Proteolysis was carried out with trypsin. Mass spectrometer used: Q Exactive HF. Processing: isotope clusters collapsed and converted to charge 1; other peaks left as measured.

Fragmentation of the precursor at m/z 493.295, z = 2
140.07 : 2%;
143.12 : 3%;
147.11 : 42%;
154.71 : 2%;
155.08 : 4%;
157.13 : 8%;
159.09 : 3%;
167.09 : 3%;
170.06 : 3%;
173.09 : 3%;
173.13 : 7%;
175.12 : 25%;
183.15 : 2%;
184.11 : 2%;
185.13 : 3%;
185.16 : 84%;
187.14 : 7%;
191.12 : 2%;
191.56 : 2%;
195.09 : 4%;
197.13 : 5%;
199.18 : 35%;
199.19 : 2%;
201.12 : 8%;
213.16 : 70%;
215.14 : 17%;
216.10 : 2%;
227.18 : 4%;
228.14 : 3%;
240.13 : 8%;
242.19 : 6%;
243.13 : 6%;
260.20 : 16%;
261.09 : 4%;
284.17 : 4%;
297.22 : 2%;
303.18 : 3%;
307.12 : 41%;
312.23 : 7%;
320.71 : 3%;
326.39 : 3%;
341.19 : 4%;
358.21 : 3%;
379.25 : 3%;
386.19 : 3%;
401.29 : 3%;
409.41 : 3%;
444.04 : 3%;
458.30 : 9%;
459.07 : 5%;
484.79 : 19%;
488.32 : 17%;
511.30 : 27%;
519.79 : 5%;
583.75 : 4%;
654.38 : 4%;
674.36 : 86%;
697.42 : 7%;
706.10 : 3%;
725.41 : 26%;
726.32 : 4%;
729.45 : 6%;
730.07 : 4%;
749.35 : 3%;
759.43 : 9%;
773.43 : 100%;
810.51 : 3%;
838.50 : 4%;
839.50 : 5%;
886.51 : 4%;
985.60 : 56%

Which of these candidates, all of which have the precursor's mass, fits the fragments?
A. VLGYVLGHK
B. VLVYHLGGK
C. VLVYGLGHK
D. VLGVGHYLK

Answer: C

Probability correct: 99%
Peak identities: y1 147.11, y2 284.17, y3 341.19, y5 511.30, y6 674.36, y7 773.43, y8 886.51, b2 213.16, b3 312.23, a2 185.16, GH-28 internal 167.09, GH internal 195.09, GLG internal 228.14